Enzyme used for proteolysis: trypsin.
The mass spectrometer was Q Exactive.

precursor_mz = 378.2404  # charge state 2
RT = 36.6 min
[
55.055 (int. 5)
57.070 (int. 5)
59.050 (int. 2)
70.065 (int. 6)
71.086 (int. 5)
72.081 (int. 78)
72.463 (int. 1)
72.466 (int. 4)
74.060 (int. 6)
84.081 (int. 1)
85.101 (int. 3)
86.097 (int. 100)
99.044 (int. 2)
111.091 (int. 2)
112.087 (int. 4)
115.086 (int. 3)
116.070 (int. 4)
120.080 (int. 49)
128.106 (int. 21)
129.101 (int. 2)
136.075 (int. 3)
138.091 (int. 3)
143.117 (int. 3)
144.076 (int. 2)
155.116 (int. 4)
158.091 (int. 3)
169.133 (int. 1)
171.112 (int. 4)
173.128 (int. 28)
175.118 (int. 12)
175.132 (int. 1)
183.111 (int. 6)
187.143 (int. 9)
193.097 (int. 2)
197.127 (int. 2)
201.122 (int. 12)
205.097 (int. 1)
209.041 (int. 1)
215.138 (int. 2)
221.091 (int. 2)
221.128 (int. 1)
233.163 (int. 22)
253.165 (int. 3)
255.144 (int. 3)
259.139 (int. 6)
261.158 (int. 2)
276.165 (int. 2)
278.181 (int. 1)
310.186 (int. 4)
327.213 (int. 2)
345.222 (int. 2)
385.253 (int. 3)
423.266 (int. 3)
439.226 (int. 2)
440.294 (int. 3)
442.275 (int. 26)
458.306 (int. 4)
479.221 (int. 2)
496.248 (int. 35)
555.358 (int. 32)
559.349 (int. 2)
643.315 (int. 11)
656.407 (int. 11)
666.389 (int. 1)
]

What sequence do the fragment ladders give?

Precursor neutral mass is 754.466 Da (m/z 378.2404, charge state 2+).

y ions read from the C-terminal end; the starting point is water plus a proton (19.018):
y1 116.070: +97.052 = P
y3 385.253: +269.183 = possibly L/I + R
y4 442.275: +57.022 = G
y5 555.358: +113.083 = L/I
y6 656.407: +101.049 = T
From the last y ion to the intact peptide (MH+): 99.07 = V

These steps get as far as VTLG{269.183}P, leaving the gaps open. L = Leu or Ile.

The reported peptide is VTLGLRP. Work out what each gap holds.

The gap of 269.183 is LR, calculated 269.185.
The peptide's calculated mass is 754.470 Da.

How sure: very strong
Peaks accounted for:
mz,ion
116.070,y1
385.253,y3
442.275,y4
555.358,y5
278.181,y5++
656.407,y6
201.122,b2
255.144,y2-NH3
183.111,b2-H2O
173.128,a2
143.117,internal-LG-CO
171.112,internal-LG
187.143,internal-TL-CO
197.127,internal-TL-H2O
215.138,internal-TL
327.213,internal-GLR
440.294,internal-LGLR
70.065,imm P
72.081,imm V
74.060,imm T
86.097,imm L/I
112.087,imm R-NH3